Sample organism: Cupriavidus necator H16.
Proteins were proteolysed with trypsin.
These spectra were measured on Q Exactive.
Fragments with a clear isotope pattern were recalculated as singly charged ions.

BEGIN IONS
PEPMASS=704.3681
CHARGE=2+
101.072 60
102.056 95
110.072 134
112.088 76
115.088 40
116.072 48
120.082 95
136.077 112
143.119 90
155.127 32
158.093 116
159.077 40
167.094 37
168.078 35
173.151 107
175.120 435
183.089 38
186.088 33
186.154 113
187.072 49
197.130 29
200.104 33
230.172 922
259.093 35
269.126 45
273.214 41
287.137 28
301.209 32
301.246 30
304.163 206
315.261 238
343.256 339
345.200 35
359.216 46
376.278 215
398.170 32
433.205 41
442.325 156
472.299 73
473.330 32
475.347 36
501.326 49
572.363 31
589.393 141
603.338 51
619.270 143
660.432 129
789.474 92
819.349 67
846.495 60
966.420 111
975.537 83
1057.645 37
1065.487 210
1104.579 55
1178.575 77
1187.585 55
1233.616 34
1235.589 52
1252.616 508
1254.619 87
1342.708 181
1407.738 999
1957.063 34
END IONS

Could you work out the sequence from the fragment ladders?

Precursor record: m/z 704.3681 | charge 2+ | neutral mass 1406.722 Da.

We read the y series from the C-terminus, starting from water plus a proton (19.018):
y1 175.120: +156.102 = R
y2 304.163: +129.043 = E
y3 433.205: +129.042 = E
y? 619.270: +186.065 = tentatively W, or A + D, or E + G, order unknown
y? 819.349: +200.079 = tentatively A + E, order unknown
y? 966.420: +147.071 = F
y? 1065.487: +99.067 = V
Final y -> MH+: 342.24 = L/I with the terminal +229.16

b series, N-terminal end first, starting from the mass of a proton (1.007):
b1 343.256: +342.249 = L/I with the terminal +229.16
b2 442.325: +99.069 = V
b3 589.393: +147.068 = F
b4 660.432: +71.039 = A
b5 789.474: +129.042 = E
b6 846.495: +57.021 = G
b7 975.537: +129.042 = E
b8 1104.579: +129.042 = E
b9 1233.616: +129.037 = E
The gap from the last b ion to the whole peptide (MH+, less water) is 156.10, which corresponds to R

Spectrum assigned to [TMT6plex]-IVFAEGEEER (calc. 1406.724 Da). The ladders do not distinguish L from I.

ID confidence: high
Matched peaks:
102.056 → imm. E
112.088 → imm. R-NH3
120.082 → imm. F
158.093 → y1-NH3
175.120 → y1
230.172 → intact tag
287.137 → y2-NH3
304.163 → y2
315.261 → a1
343.256 → b1
433.205 → y3
442.325 → b2
589.393 → b3
619.270 → y5
660.432 → b4
789.474 → b5
819.349 → y7
846.495 → b6
966.420 → y8
975.537 → b7
1065.487 → y9
1104.579 → b8
1233.616 → b9
1407.738 → precursor